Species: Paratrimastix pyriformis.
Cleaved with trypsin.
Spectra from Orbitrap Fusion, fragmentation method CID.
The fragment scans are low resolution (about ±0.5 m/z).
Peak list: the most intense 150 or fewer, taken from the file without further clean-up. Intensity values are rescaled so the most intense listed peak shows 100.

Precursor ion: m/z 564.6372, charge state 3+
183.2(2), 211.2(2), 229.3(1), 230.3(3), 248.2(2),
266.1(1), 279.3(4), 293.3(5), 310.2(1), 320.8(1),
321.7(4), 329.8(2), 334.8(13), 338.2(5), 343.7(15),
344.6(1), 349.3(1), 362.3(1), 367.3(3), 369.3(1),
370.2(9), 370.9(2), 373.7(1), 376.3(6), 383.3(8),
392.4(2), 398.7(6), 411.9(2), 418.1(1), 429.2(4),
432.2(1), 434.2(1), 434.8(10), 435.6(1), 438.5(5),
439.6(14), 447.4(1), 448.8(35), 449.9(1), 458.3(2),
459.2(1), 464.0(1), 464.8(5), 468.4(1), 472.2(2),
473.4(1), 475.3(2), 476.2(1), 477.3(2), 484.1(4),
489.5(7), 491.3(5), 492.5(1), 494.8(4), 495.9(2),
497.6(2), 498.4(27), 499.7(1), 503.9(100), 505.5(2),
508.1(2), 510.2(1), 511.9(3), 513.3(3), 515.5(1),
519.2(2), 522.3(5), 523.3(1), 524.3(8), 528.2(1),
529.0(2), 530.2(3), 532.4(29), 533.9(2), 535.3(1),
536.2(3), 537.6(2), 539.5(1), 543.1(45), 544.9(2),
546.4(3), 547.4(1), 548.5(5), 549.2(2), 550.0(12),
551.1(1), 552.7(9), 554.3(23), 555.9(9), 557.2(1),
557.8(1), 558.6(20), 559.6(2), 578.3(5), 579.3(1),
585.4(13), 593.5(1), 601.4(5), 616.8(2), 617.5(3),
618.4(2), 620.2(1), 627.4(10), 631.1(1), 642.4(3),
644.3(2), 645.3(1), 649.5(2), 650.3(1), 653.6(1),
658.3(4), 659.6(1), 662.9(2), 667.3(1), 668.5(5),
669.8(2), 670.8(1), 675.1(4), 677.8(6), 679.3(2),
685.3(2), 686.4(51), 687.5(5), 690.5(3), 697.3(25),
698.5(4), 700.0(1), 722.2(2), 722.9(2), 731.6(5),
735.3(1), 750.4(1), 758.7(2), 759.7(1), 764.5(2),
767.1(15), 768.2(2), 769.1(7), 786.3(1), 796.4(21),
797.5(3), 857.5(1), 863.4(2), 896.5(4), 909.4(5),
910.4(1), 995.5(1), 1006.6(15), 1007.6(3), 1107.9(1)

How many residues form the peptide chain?
Peptide length = 12 residues.

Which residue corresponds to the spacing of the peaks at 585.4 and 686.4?
That is a gap of 101.0, so it matches threonine (T) (residue mass 101.0).

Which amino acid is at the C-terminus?
R (arginine).

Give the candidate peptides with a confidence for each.
[+229.1629]-HAFTPLVEETYR
Probability: 0.99
Lower-ranked matches: none in contention

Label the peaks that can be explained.
338.2 y2; 343.7 b4²⁺; 367.3 b1; 398.7 y6²⁺; 448.8 b6²⁺; 498.4 b7²⁺; 503.9 y8²⁺; 585.4 b3; 627.4 b9²⁺; 668.5 b4-H2O; 686.4 b4; 687.5 b4 isotope; 697.3 y5; 796.4 y6; 797.5 y6 isotope; 896.5 b6; 909.4 y7; 910.4 y7 isotope; 1006.6 y8; 1007.6 y8 isotope

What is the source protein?
Uncharacterized protein (PAPYR_6281, A0ABQ8UFH6), residues 787 to 798.

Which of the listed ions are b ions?
b1, b3, b4, b6, b7 and b9.

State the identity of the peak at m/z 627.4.
It is b9²⁺ at m/z 627.4: the first 9 residues (HAFTPLVEE), charge 2+.

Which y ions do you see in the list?
y2, y5, y6, y7 and y8.